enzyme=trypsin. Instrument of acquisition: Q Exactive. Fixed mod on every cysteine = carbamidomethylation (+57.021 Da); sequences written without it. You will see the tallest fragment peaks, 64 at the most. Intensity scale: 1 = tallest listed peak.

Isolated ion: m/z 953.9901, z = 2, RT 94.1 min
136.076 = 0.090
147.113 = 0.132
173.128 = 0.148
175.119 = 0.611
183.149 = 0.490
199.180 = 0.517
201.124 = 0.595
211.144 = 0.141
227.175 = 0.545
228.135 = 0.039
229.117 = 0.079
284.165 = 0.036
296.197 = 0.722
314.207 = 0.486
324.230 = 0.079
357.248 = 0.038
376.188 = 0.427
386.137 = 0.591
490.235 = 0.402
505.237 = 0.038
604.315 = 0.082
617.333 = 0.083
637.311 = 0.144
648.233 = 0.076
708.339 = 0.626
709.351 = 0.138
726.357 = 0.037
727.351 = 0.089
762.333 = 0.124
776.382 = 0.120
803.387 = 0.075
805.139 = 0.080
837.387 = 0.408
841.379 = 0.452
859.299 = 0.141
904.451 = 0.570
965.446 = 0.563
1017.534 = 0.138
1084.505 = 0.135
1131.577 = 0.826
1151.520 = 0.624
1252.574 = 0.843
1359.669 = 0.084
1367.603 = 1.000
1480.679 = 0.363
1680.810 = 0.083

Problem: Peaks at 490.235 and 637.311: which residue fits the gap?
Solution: Measured gap 147.076 versus residue mass 147.068: a match to phenylalanine (F).

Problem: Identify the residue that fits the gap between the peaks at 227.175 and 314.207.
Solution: They sit 87.032 apart, and that matches serine (S) (residue mass 87.032).

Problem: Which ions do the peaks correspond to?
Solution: 175.119 (y1), 376.188 (y4), 490.235 (y6), 637.311 (y7), 708.339 (y8), 837.387 (y9), 965.446 (y10), 1151.520 (y11), 1252.574 (y12), 1367.603 (y13), 1480.679 (y14), 1680.810 (y16), 227.175 (b2), 314.207 (b3), 296.197 (b3-H2O), 199.180 (a2), 173.128 (internal LS-CO), 201.124 (internal LS), 229.117 (internal LD)

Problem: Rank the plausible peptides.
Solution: ILSLLDTWQEAFGGSGGR
How sure: 0.99
Lower-ranked matches: none in contention

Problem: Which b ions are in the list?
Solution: b2 and b3.

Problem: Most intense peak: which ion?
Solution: The ion observed at m/z 1367.603 is y13. It represents the last 13 residues (DTWQEAFGGSGGR), charge 1+.